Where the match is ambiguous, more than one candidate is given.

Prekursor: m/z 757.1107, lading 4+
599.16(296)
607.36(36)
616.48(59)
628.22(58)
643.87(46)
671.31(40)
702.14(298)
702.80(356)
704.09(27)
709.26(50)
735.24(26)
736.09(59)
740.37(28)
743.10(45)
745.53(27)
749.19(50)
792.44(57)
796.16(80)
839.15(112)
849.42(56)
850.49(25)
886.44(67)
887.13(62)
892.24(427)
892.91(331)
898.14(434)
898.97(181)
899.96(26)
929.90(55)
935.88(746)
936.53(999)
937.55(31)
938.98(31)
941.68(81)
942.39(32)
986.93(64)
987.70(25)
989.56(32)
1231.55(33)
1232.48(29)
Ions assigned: 849.42 -> y14(2+), 898.14 -> y15(2+) +P, 599.16 -> y15(3+), 941.68 -> y16(2+) +S, 796.16 -> y20(3+), 839.15 -> y21(3+) +E, 892.24 -> y22(3+) +C[Carbamidomethyl], 935.88 -> y23(3+) +M, 1231.55 -> b10, 1232.48 -> b10 M+1
Matches:
#1 GYMC[Carbamidomethyl]ELFDKSPDLFEDSLKDLVFEK: fairly confident, 90%
Molecular formula: C137H205N29O44S2 | Theoretical neutral mass: 3024.4137 Da | Explained intensity: 42% | Bond coverage: 7 of 24 | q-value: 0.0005 | Neutral mass: 3024.414 Da | Order taken from the database: G1-Y2, L6-K9, D12-K25

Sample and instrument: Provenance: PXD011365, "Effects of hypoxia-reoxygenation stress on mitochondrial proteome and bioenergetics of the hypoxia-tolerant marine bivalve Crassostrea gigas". Sample source (organism): Magallana gigas. Sample conditions: material: gill mitochondria; extract: phosphoprotein-enriched mitochondrial proteins. Digested with trypsin. Expect fragment mass errors of up to 0.5 m/z.